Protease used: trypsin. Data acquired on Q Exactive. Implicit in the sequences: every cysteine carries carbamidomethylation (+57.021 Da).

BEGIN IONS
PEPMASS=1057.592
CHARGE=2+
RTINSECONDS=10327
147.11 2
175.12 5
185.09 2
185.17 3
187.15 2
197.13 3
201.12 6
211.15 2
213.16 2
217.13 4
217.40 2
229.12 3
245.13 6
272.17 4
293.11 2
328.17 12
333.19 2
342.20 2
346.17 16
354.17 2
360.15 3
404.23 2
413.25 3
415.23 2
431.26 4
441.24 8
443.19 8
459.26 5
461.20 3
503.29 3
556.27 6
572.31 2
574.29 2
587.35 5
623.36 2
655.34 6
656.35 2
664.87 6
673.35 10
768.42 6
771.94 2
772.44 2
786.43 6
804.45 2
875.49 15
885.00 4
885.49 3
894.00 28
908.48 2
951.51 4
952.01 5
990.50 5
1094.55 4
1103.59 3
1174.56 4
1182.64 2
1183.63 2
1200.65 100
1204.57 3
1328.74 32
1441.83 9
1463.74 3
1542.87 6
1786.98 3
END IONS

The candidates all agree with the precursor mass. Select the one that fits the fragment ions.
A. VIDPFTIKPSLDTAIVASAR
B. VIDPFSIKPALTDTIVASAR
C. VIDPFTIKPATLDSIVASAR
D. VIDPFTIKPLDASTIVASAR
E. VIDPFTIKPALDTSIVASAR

Answer: D

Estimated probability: 99%
Peak annotations: 175.12 -> y1+ +R, 333.19 -> y3+ +SA, 404.23 -> y4+ +A, 503.29 -> y5+ +V, 804.45 -> y8+ +STI, 875.49 -> y9+ +A, 990.50 -> y10+ +D, 1103.59 -> y11+ +L, 1200.65 -> y12+ +P, 1328.74 -> y13+ +K, 664.87 -> y13++, 1441.83 -> y14+ +I, 1542.87 -> y15+ +T, 771.94 -> y15++, 1786.98 -> y17+ +PF, 894.00 -> y17++, 951.51 -> y18++ +D, 213.16 -> b2+ +VI, 572.31 -> b5+ +DPF, 673.35 -> b6+ +T, 786.43 -> b7+ +I, 1182.64 -> y12-H2O+, 1183.63 -> y12-NH3+, 656.35 -> y13-NH3++, 885.00 -> y17-H2O++, 885.49 -> y17-NH3++, 655.34 -> b6-H2O+, 768.42 -> b7-H2O+, 185.17 -> a2+, 217.13 -> internal-PF-CO, 245.13 -> internal-PF, 346.17 -> internal-PFT, 360.15 -> internal-DPF, 459.26 -> internal-PFTI, 461.20 -> internal-DPFT, 587.35 -> internal-PFTIK, 772.44 -> y15++ iso1, 952.01 -> y18++ iso1